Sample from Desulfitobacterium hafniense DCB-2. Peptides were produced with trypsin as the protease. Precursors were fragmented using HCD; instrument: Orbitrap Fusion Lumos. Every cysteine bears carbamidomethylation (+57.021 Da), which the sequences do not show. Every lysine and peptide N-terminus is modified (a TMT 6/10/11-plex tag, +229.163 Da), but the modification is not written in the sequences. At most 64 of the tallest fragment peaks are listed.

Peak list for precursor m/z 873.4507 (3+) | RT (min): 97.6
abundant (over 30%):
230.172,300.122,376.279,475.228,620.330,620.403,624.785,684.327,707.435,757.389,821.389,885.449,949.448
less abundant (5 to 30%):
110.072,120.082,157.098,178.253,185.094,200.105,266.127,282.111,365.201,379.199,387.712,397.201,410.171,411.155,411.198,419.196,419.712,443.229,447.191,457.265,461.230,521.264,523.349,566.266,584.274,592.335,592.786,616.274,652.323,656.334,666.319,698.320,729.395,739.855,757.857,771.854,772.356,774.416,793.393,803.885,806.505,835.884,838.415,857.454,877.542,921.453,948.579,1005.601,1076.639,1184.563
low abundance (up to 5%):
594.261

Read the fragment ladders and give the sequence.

The precursor at m/z 873.4507 with charge 3+ has a neutral mass of 2617.330 Da.

In the y series, reading runs from the C-terminus and begins at water plus a proton (19.018):
y1 376.279: +357.261 = K(+229.16)
y2 523.349: +147.070 = F
y3 620.403: +97.054 = P
y4 707.435: +87.032 = S
y5 806.505: +99.070 = V
y6 877.542: +71.037 = A
y7 948.579: +71.037 = A
y8 1005.601: +57.022 = G
y9 1076.639: +71.038 = A
From the end of the y ladder to the whole peptide (MH+): 1541.70 = a stretch of undetermined residues

b series | from N-terminus | start H+ (1.007):
b? 521.264: +520.257 = a stretch of undetermined residues
b? 684.327: +163.063 = Y
b? 821.389: +137.062 = H
b? 949.448: +128.059 = Q

Joining the ladders at b 949.448 and y 1076.639: 593.26 = a stretch of undetermined residues

From these steps alone: <gap 520.257>YHQ<gap 593.26>AGAAVSPFK.

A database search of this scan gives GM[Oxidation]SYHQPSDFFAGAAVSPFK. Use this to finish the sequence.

Gap 520.257 -> [TMT6plex]-GM[Oxidation]S (520.252)
Gap 593.26 -> PSDFF (593.249)
Total: 2617.304 Da calculated, 2617.330 Da from the precursor.

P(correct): 0.99
Matched peaks:
y1	376.279
y2	523.349
y3	620.403
y4	707.435
y5	806.505
y6	877.542
y7	948.579
y8	1005.601
y9	1076.639
b3	521.264
b4	684.327
b5	821.389
b5++	411.198
b6	949.448
b6++	475.228
b9++	624.785
b10++	698.320
b11++	771.854
b13++	835.884
b3-CH4SO	457.265
b4-CH4SO	620.330
b4-H2O	666.319
b5-CH4SO	757.389
b6-CH4SO	885.449
b9-CH4SO	1184.563
b9-NH3++	616.274
a4	656.334
a5	793.393
a6	921.453
internal-PS-CO	157.098
internal-PS	185.094
internal-AGA	200.105
internal-HQ	266.127
internal-PSD-H2O	282.111
internal-PSD	300.122
internal-DFF	410.171
internal-PSDF	447.191
internal-PSDFF	594.261
imm. H	110.072
imm. F	120.082
cleaved tag	230.172
b11++ iso1	772.356